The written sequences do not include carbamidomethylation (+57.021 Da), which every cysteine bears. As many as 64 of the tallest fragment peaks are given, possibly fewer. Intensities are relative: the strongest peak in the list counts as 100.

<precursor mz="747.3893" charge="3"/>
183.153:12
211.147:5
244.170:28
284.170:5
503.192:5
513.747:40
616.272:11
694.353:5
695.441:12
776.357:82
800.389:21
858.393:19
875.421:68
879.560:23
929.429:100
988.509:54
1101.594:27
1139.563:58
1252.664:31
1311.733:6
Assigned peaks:
284.170  y2+ +HK
776.357  y6+
875.421  y7+ +V
988.509  y8+ +L
1101.594  y9+ +L
1311.733  y11+ +PI
858.393  b8+
929.429  b9+ +A
513.747  b10++ +P
1139.563  b11+ +I
1252.664  b12+ +L
Proposed peptide: KGETVNNDAPILLVYEEAHK
Est. probability: 0.90
Matched intensity: 80%; Backbone bonds with an ion: 8 of 19; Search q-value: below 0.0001; From protein: Helicase HerA central domain-containing protein (PP_4448, Q88EL4); Location: 428-447; Organism: Pseudomonas putida; Neutral mass: 2239.146 Da
Further peaks fit a co-eluting peptide: YSDHIALPIQLPK (2+, m/z 747.92): b5+ 616.272, y6+ 695.441, b7+ 800.389, y8+ 879.560

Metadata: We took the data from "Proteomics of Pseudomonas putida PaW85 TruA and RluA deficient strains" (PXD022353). The sample is from Pseudomonas putida KT2440. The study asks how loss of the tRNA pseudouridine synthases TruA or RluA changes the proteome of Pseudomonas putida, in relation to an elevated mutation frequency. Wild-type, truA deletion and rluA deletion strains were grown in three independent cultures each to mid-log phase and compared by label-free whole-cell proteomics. Protease used: trypsin. MS instrument: LTQ Orbitrap XL.